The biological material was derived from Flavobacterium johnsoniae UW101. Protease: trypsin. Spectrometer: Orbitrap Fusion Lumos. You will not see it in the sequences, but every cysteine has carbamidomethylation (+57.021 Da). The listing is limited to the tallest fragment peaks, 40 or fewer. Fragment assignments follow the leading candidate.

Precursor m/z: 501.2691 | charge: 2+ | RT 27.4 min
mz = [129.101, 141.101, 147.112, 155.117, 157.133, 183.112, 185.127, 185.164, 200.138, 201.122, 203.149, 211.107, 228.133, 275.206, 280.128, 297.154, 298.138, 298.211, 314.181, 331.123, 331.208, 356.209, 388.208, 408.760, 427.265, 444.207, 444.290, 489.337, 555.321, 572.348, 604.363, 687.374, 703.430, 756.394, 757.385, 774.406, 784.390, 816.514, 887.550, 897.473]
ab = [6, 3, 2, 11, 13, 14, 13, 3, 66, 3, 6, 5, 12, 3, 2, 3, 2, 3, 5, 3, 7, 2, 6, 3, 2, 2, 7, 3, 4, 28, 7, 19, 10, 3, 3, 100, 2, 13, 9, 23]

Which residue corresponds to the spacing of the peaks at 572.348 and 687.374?
The two peaks differ by 115.026; this matches aspartate (D), residue mass 115.027.

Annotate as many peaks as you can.
ion	m/z
y1 +R(+28.03)	203.149
y2 +Q	331.208
y3 +L	444.290
y4 +Q	572.348
y5 +D	687.374
y6 +S	774.406
b2 +NL	228.133
y2-NH3	314.181
y3-NH3	427.265
y4-NH3	555.321
y6-H2O	756.394
y6-NH3	757.385
b2-NH3	211.107
b3-H2O	297.154
b3-NH3	298.138
a2	200.138
int LS-H2O	183.112
int LS	201.122
int SDQ	331.123
int LSDQ	444.207

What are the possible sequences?
NLSDQLQR(+28.03)
Estimated confidence: 90%
Next best: n/a

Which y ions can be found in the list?
y1, y2, y3, y4, y5 and y6.

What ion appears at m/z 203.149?
m/z 203.149, ion y1, the last residue (R), charge 1+.

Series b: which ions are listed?
b2.